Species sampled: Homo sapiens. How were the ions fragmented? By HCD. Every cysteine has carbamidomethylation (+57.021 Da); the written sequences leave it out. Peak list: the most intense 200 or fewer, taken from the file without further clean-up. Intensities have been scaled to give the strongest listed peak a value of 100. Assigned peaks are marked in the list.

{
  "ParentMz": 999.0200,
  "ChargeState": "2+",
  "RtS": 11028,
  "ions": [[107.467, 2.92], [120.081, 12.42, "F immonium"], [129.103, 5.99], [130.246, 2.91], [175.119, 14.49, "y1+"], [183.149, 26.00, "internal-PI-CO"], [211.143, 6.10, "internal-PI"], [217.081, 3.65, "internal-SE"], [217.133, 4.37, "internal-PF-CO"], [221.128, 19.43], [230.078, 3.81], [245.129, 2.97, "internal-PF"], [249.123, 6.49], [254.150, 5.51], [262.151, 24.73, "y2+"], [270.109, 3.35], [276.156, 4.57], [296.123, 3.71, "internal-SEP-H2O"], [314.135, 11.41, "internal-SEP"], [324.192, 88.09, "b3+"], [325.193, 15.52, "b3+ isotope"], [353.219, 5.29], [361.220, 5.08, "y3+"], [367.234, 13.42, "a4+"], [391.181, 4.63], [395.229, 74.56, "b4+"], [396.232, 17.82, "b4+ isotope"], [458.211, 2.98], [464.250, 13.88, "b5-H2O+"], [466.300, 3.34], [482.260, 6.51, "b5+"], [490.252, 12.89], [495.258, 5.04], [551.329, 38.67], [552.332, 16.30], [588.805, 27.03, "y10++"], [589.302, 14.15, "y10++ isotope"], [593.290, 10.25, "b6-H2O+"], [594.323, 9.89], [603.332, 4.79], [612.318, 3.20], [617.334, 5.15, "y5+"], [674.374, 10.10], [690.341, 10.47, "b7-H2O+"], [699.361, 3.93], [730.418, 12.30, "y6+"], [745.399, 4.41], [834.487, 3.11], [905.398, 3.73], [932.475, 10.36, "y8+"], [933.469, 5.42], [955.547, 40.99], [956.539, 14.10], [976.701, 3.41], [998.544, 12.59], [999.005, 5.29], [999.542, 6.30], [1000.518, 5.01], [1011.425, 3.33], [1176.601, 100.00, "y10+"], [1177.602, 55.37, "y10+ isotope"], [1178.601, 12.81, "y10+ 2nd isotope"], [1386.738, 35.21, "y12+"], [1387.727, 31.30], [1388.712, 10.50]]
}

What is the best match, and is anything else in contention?
- [Gln->pyro-Glu]-QVLASEPIPFSDLQQVSR - near certain

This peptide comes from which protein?
Ragulator complex protein LAMTOR1 (LAMTOR1, Q6IAA8), residues 117 to 134.

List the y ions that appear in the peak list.
y1, y2, y3, y5, y6, y8, y10 and y12.

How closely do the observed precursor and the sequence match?
The calculated m/z equals 999.0206; accordingly, the error equals -0.6 ppm.

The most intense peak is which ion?
Peak m/z 1176.601 -> y10+: the last 10 residues (PFSDLQQVSR), charge 1+.